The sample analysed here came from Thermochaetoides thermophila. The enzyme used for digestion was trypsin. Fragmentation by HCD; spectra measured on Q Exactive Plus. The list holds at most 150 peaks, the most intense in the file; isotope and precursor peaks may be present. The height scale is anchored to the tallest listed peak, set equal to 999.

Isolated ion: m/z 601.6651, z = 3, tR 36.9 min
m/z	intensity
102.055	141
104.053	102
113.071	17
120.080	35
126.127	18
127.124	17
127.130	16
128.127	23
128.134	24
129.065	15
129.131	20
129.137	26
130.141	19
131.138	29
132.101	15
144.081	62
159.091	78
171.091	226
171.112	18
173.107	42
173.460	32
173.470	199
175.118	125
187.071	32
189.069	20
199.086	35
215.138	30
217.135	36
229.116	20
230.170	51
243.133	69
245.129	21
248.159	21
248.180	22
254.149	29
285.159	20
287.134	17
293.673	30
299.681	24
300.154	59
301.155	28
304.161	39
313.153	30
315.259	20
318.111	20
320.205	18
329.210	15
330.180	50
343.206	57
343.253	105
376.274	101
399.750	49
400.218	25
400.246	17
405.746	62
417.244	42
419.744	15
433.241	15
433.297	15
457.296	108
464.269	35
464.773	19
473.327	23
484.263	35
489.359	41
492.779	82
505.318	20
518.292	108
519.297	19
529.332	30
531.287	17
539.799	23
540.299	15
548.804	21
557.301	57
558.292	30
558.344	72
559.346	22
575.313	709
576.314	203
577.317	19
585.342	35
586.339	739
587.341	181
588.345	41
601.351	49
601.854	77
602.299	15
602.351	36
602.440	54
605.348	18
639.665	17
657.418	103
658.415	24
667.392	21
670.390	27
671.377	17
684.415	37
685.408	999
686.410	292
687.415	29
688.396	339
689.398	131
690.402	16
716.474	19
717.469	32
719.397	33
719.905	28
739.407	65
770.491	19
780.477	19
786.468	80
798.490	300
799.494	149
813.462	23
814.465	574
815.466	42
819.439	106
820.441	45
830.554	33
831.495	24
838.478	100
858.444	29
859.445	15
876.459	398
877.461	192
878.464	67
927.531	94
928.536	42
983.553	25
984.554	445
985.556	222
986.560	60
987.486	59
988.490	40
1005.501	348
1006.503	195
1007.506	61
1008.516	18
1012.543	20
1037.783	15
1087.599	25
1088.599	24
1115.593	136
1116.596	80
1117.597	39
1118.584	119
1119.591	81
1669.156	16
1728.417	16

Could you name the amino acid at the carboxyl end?
The residue is arginine (R).

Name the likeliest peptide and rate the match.
(tmt)-INEVIEGMIGTLER [confident, 99%]

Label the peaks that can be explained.
102.055 immonium E
104.053 immonium M
126.127 reporter ion
127.124 reporter ion
127.130 reporter ion
128.127 reporter ion
128.134 reporter ion
129.131 reporter ion
129.137 reporter ion
130.141 reporter ion
131.138 reporter ion
171.112 internal-IG
175.118 y1+
187.071 internal-EG
189.069 internal-GM
215.138 internal-TL
229.116 internal-EV
230.170 tag ion
243.133 internal-IE
287.134 y2-NH3+
300.154 internal-IEG
301.155 internal-IEG iso1
304.161 y2+
315.259 a1+
318.111 internal-EGM
343.253 b1+
400.218 y3-NH3+
417.244 y3+
457.296 b2+
518.292 y4+
519.297 y4+ iso1
557.301 y5-H2O+
558.292 y5-NH3+
558.344 a3+
559.346 a3+ iso1
575.313 y5+
576.314 y5+ iso1
577.317 y5+ iso2
586.339 b3+
587.341 b3+ iso1
588.345 b3+ iso2
667.392 b4-H2O+
670.390 y6-H2O+
671.377 y6-NH3+
685.408 b4+
686.410 b4+ iso1
687.415 b4+ iso2
688.396 y6+
689.398 y6+ iso1
690.402 y6+ iso2
770.491 a5+
780.477 b5-H2O+
798.490 b5+
799.494 b5+ iso1
819.439 y7+
820.441 y7+ iso1
858.444 y8-H2O+
859.445 y8-H2O+ iso1
876.459 y8+
877.461 y8+ iso1
878.464 y8+ iso2
927.531 b6+
928.536 b6+ iso1
984.554 b7+
985.556 b7+ iso1
986.560 b7+ iso2
987.486 y9-H2O+
988.490 y9-H2O+ iso1
1005.501 y9+
1006.503 y9+ iso1
1007.506 y9+ iso2
1008.516 y9+ iso3
1087.599 a8+
1088.599 a8+ iso1
1115.593 b8+
1116.596 b8+ iso1
1117.597 b8+ iso2
1118.584 y10+
1119.591 y10+ iso1

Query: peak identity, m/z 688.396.
m/z 688.396 is labelled y6+, which refers to the last 6 residues (IGTLER), charge 1+.

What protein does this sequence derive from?
DASH complex subunit DUO1 (DUO1, G0SAN7, Chaetomium thermophilum), residues 65 to 78.

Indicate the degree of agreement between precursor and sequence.
Theoretical m/z 601.6676; mass error -4.2 ppm.

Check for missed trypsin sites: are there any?
Count: 0.